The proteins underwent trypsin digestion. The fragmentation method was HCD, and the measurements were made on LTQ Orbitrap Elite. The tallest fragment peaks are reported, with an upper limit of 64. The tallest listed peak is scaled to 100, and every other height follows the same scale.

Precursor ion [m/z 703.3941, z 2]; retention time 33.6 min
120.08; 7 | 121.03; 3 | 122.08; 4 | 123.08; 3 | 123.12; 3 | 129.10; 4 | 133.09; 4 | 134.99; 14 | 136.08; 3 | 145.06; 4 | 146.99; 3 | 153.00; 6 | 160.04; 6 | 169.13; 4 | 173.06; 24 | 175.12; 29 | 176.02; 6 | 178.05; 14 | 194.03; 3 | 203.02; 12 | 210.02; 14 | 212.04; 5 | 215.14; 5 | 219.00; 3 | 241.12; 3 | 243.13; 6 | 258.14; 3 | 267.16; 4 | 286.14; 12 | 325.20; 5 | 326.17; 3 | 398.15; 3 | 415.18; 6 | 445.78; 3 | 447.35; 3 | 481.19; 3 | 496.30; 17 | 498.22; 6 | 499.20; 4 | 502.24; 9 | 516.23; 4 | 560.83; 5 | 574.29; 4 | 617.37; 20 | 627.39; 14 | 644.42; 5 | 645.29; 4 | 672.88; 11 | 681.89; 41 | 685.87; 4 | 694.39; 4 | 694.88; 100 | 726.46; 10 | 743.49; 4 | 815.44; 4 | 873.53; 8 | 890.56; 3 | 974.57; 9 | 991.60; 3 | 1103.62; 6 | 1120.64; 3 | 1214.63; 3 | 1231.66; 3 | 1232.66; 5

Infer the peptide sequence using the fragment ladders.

Precursor (2+) at m/z 703.3941: neutral mass 1404.774 Da.

From a start of water plus a proton (19.018), the y ions read from the C-terminal end:
y1 175.12: +156.10 = R
y? 644.42: +469.30 = an open gap
y? 743.49: +99.07 = V
y? 890.56: +147.07 = F
y? 991.60: +101.04 = T
y? 1120.64: +129.04 = E
How far from the last y ion to MH+? 285.14 = a gap that could be E + R, or V + W

Start at 1.007 (a proton) and follow the b series from the N-terminus:
b? 173.06: +172.05 = a gap that could be D + G
b? 286.14: +113.08 = L/I
b? 415.18: +129.04 = E
b? 516.23: +101.05 = T
b? 1231.66: +715.43 = an open gap
Delta mass, final b ion to full peptide (MH+ minus water): 156.11 = R

Partial sequence: [gap 172.05]LETFV[gap 469.30]R. L stands for leucine or isoleucine, which have the same mass.

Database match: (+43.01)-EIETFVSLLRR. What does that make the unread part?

172.05 Da is (+43.01)-E, whose residues add up to 172.048.
469.30 Da is SLLR, whose residues add up to 469.301.
Its calculated mass is 1404.773 Da, and the precursor gives 1404.774.

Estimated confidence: fairly high, 90%
Labelled peaks: 694.88: precursor-NH3^2+ | 175.12: y1 | 173.06: b1 | 617.37: y10^2+ | 496.30: y8^2+ | 627.39: y5-NH3 | 286.14: b2 | 726.46: y6-NH3 | 974.57: y8-NH3 | 873.53: y7-NH3 | 120.08: immonium F | 243.13: internal IE | 498.22: b4-H2O | 415.18: b3 | 1103.62: y9-NH3 | 215.14: internal IE-CO | 644.42: y5 | 560.83: y9^2+ | 1232.66: b10 isotope | 645.29: b5-H2O | 694.39: precursor-H2O^2+ | 145.06: a1 | 743.49: y6 | 516.23: b4 | 991.60: y8 | 1214.63: b10-NH3 | 258.14: a2 | 890.56: y7 | 1231.66: b10 | 445.78: y7^2+ | 1120.64: y9